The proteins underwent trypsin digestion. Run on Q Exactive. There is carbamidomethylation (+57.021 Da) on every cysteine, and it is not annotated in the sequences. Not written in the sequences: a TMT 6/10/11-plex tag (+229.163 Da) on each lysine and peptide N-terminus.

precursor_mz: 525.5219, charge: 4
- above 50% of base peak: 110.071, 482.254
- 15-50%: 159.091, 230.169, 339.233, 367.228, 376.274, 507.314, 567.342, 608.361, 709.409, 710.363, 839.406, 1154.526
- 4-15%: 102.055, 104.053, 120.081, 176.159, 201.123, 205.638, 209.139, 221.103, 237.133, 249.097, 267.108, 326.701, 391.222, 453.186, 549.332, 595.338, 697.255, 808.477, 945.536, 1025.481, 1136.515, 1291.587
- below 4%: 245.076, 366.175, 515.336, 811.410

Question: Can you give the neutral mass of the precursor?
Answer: Result 2098.058 Da; calc: (m/z − 1.00728) × 4.

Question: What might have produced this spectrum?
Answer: HDLDEWEHVTTMK (99%)

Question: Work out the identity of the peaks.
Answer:
imm E 102.06
imm M 104.05
imm H 110.07
imm W 159.09
int. VT 201.12
int. HV-CO 209.14
tag ion 230.17
int. HV 237.13
int. DE 245.08
int. EH-H2O 249.10
int. EH 267.11
a(1) 339.23
int. EHV 366.18
b(1) 367.23
y(1) 376.27
int. WEH 453.19
b(2) 482.25
y(2) 507.31
a(3) 567.34
b(3) 595.34
y(3) 608.36
y(4) 709.41
b(4) 710.36
y(5) 808.48
a(5) 811.41
b(5) 839.41
y(6) 945.54
b(6) 1025.48
b(7)-H2O 1136.52
b(7) 1154.53
b(8) 1291.59